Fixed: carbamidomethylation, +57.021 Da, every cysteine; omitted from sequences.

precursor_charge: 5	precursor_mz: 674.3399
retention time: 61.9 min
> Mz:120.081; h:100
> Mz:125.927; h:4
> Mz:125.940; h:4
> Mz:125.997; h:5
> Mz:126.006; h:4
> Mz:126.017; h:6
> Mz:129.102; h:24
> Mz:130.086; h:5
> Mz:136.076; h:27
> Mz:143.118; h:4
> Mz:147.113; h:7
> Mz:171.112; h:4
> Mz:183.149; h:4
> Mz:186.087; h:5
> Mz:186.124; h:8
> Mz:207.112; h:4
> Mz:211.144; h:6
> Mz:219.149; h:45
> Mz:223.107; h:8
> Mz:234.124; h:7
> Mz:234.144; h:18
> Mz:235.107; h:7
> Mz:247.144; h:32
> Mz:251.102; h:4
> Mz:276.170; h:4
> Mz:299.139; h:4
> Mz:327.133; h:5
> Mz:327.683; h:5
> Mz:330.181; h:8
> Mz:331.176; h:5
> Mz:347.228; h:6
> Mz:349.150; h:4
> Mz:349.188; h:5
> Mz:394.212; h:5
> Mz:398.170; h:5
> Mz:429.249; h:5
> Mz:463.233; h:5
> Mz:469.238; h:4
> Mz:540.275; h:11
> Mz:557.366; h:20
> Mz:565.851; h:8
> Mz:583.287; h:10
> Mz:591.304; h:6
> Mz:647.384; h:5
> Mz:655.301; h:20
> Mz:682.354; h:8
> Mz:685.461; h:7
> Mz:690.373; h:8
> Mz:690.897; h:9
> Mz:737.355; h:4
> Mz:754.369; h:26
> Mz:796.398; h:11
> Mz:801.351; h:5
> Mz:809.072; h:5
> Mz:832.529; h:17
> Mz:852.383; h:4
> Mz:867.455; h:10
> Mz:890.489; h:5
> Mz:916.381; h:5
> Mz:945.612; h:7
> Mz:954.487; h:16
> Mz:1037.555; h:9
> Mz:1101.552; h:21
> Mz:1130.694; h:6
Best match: GKYYAVNFPM[+15.9949]RDGIDDESYGQIFKPIISK [0.99]
PTMs: oxidation on M10 | Theoretical neutral mass: 3366.6595 Da | Mass error: +1.1 ppm | Explained intensity: 58% | From protein: Histone deacetylase 2 (HDAC2, Q92769) | Organism: Homo sapiens | Precursor neutral mass: 3366.663 Da | Residues whose order the peaks leave open: G1-K2, Y4-A5, P9-E17, G20-Q21, P25-I26
Fragment ions: 147.11 -> y1+ | 234.14 -> y2+ | 347.23 -> y3+ | 557.37 -> y5+ | 685.46 -> y6+ | 832.53 -> y7+ | 945.61 -> y8+ | 1130.69 -> y10+ | 565.85 -> y10++ | 647.38 -> y11++ | 690.90 -> y12++ | 809.07 -> y21+++ | 186.12 -> b2+ | 349.19 -> b3+ | 583.29 -> b5+ | 682.35 -> b6+ | 796.40 -> b7+ | 129.10 -> y1-H2O+ | 130.09 -> y1-NH3+ | 331.18 -> b3-H2O+ | 463.23 -> b8-H2O++ | 143.12 -> int. AV-CO | 171.11 -> int. AV | 183.15 -> int. PI-CO | 186.09 -> int. GQ | 207.11 -> int. YA-CO | 211.14 -> int. PI | 223.11 -> int. SY-CO | 235.11 -> int. YA | 251.10 -> int. SY | 276.17 -> int. FK | 299.14 -> int. YY-CO | 327.13 -> int. YY | 349.15 -> int. YGQ | 398.17 -> int. YYA | 120.08 -> imm(F) | 136.08 -> imm(Y)

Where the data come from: Sampled organism(s): Homo sapiens. Proteolysis was carried out with trypsin. Note that fragmentation was by HCD.